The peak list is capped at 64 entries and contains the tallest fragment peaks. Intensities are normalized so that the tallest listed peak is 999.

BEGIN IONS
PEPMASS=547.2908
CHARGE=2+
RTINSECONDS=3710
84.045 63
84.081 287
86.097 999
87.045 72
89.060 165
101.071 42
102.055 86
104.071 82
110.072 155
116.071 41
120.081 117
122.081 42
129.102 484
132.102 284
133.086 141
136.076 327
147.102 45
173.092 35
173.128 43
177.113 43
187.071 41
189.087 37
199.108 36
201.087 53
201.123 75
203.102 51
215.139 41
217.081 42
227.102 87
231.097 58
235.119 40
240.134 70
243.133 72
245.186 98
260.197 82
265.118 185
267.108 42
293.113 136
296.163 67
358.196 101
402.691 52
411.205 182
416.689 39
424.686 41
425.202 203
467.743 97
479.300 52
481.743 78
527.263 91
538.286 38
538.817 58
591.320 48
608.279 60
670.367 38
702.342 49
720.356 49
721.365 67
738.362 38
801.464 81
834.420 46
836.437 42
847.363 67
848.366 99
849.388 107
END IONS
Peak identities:
m/z 132.102: y1 +L
m/z 245.186: y2 +L
m/z 479.300: y4 +PH
m/z 836.437: y7 +GWN
m/z 849.388: b7
m/z 425.202: b7 2+
m/z 481.743: b8 2+ +L
m/z 240.134: b2-H2O
m/z 416.689: b7-NH3 2+
m/z 538.286: parent-H2O 2+
m/z 84.045: imm. E-H2O
m/z 84.081: imm. K-NH3
m/z 86.097: imm. L/I
m/z 102.055: imm. E
m/z 110.072: imm. H
Sequence: KEGWNPHLL [95%]
Elemental formula: C51H76N14O13
Error: -4.2 ppm
Backbone bonds with an ion: 4 of 8
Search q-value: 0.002
Protein's organism: Homo sapiens
Order taken from the database: K1-E2, G3-N5, P6-H7

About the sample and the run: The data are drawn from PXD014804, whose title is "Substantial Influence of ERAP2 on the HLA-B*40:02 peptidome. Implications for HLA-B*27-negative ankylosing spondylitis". Species sampled: Homo sapiens. Sample details: strain: HMy2.C1R transfected with HLA-B*40:02; material: B lymphoblastoid cells; extract: HLA class I-bound peptides (W6/32 immunoaffinity, acid elution). These peptides were analyzed without prior protease digestion. Acquired on Q Exactive with HCD.